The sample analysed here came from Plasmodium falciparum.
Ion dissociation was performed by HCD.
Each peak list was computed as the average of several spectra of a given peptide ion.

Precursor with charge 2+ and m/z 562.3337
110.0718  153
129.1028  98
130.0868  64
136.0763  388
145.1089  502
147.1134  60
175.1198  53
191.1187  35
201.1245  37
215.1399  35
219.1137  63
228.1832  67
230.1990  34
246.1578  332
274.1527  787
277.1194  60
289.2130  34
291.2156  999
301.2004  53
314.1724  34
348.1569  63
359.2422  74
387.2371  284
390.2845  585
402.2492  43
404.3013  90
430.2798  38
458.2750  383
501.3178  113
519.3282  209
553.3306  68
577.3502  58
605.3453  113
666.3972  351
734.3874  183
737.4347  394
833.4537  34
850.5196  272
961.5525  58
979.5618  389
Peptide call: (itraq4)-EIAFEVK(itraq4)
How sure: 99%
Modified residues: an iTRAQ 4-plex tag on the N-terminus and an iTRAQ 4-plex tag on K7
Molecular formula: C47[13C]6H86N10[15N]2O14
Monoisotopic mass: 1122.6528 Da
Source protein: Translationally-controlled tumor protein homolog (TCTP, Q8I3Z5)
Residues: 31-37
Peaks accounted for:
| m/z | ion |
|---|---|
| 145.1089 | cleaved tag |
| 191.1187 | internal AF-CO |
| 219.1137 | internal AF |
| 246.1578 | a1 |
| 274.1527 | b1 |
| 277.1194 | internal FE |
| 291.2156 | y1 |
| 348.1569 | internal AFE |
| 359.2422 | a2 |
| 387.2371 | b2 |
| 390.2845 | y2 |
| 430.2798 | a3 |
| 458.2750 | b3 |
| 501.3178 | y3-H2O |
| 519.3282 | y3 |
| 553.3306 | precursor-H2O++ |
| 577.3502 | a4 |
| 605.3453 | b4 |
| 666.3972 | y4 |
| 734.3874 | b5 |
| 737.4347 | y5 |
| 833.4537 | b6 |
| 850.5196 | y6 |